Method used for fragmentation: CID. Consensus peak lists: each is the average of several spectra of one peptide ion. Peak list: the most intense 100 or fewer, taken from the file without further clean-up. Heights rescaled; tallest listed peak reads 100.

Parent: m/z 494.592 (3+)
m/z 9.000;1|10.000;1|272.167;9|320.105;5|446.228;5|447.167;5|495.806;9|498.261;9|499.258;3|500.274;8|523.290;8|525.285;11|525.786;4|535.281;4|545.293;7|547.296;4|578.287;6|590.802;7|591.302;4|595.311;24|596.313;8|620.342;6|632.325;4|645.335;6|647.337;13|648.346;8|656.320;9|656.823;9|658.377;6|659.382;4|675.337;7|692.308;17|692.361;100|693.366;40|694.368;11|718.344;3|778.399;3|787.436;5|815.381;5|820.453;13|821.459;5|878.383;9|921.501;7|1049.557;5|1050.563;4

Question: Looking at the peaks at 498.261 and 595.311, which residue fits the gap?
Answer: The step is 97.050; proline (P) has residue mass 97.053 and matches it.

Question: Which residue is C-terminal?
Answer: That is arginine (R).

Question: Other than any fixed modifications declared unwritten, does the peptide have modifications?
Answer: No, there is none to report.

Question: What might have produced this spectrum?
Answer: AVMMGATKPPPEPR [99%]

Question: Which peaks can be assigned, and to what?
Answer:
692.361	y6+
693.366	y6+ 13C
595.311	y5+
820.453	y7+
694.368	y6+ 13C2
525.285	y10++
656.823	y12++ 13C
656.320	y12++
498.261	y4+
272.167	y2+
596.313	y5+ 13C
590.802	y11++
921.501	y8+
675.337	y6-NH3+
578.287	y5-NH3+
320.105	int MMG
1049.557	y10+
821.459	y7+ 13C
525.786	y10++ 13C
591.302	y11++ 13C
1050.563	y10+ 13C
499.258	y4+ 13C

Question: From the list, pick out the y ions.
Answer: y2, y4, y5, y6, y7, y8, y10, y11 and y12.

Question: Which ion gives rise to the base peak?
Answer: It is y6+ at m/z 692.361: the last 6 residues (PPPEPR), charge 1+.

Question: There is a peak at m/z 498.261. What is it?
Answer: Peak m/z 498.261 -> y4+: the last 4 residues (PEPR), charge 1+.